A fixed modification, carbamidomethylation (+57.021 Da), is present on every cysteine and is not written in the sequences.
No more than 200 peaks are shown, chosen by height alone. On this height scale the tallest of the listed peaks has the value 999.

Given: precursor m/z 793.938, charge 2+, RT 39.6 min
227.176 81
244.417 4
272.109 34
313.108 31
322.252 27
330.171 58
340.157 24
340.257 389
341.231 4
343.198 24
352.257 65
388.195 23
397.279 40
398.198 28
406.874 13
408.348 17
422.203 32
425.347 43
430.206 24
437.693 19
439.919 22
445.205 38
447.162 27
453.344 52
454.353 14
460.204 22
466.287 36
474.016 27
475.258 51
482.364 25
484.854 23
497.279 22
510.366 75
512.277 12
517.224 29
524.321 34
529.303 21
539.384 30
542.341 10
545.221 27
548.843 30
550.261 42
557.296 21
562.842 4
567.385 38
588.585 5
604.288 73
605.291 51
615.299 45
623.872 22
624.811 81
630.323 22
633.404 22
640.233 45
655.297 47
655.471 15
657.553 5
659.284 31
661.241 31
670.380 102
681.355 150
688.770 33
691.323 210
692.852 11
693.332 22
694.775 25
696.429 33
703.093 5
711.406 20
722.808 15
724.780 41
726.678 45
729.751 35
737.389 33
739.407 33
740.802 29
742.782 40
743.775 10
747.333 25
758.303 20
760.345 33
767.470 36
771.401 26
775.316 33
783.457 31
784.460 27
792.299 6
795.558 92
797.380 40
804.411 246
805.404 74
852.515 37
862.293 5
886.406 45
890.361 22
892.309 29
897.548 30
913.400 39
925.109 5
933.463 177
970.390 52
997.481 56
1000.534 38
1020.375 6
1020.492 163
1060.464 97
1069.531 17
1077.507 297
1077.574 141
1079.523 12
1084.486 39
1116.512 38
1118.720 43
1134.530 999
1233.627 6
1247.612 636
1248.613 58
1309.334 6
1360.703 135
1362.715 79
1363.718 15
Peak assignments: 475.258 -> y4, 604.288 -> y5, 691.323 -> y6, 804.411 -> y7, 933.463 -> y8, 1020.492 -> y9, 1077.507 -> y10, 1134.530 -> y11, 1247.612 -> y12, 1360.703 -> y13, 737.389 -> y14++, 227.176 -> b2, 340.257 -> b3, 453.344 -> b4, 510.366 -> b5, 567.385 -> b6, 783.457 -> b8, 343.198 -> y3-H2O, 1060.464 -> y10-NH3, 1116.512 -> y11-H2O, 615.299 -> y12-H2O++, 322.252 -> b3-H2O, 425.347 -> a4, 397.279 -> IILG internal, 605.291 -> y5 isotope, 784.460 -> b8 isotope, 1248.613 -> y12 isotope
Top candidate: LIILGGSEISENDVK, 99%
Modified residues: none
Theoretical neutral mass: 1585.8563 Da
Share of listed intensity explained: 58%
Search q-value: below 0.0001
Protein match: DNA-binding transcriptional response regulator, NtrC family, contains REC, AAA-type ATPase, and a Fis-type DNA-binding domains (SAMN05444388_102628, A0A1M5JPQ4)
Location: 368-382
Taxon: Flavobacterium johnsoniae
Order not shown by the fragments: N12-K15

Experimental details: In terms of species, the sample is from Flavobacterium johnsoniae. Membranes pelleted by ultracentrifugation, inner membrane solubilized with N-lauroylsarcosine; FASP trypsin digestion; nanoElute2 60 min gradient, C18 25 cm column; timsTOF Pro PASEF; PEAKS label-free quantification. Peptides were produced with trypsin as the protease. Note that the instrument was timsTOF Pro.